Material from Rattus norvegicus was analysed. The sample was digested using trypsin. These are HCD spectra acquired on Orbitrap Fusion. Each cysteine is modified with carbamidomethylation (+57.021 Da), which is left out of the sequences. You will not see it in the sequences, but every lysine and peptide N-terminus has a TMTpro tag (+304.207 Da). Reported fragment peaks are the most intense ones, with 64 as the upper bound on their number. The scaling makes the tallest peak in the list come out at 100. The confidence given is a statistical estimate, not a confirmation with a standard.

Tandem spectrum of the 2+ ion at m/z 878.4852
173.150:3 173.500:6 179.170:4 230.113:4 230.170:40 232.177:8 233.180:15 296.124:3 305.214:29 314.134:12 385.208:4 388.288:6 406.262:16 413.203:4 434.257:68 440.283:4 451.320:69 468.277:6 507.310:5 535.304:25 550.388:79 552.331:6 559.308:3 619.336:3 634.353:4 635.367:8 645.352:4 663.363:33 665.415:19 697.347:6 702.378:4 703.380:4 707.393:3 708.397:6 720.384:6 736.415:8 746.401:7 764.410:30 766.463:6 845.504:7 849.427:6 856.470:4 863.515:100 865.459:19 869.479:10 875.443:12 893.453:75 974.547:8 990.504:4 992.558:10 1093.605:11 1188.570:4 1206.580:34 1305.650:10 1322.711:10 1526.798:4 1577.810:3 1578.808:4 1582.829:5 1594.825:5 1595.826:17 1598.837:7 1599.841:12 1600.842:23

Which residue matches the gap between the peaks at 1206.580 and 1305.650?
Observed difference: 99.070. Matching residue: valine (V). Residue mass: 99.068.

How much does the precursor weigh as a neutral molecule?
Applying (m/z − 1.00728) × 2 yields 1754.956 Da.

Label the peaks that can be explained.
230.113: internal TQ; 296.124: internal PTD-18; 305.214: intact tag; 314.134: internal PTD; 406.262: a1; 413.203: internal PTDV; 434.257: b1; 451.320: y1; 507.310: a2; 535.304: b2; 550.388: y2; 635.367: a3; 645.352: b3-18; 663.363: b3; 665.415: y3; 736.415: a4; 746.401: b4-18; 764.410: b4; 766.463: y4; 845.504: y5-18; 863.515: y5; 865.459: a5; 869.479: precursor-18^2+; 875.443: b5-18; 893.453: b5; 974.547: y6-18; 990.504: b6; 992.558: y6; 1093.605: y7; 1188.570: b8-18; 1206.580: b8; 1305.650: b9; 1322.711: y9

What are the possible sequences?
ETQTEPTDVK - firm

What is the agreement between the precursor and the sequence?
Calculated m/z 878.4846 implies an error of +0.6 ppm.

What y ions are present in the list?
y1, y2, y3, y4, y5, y6, y7 and y9.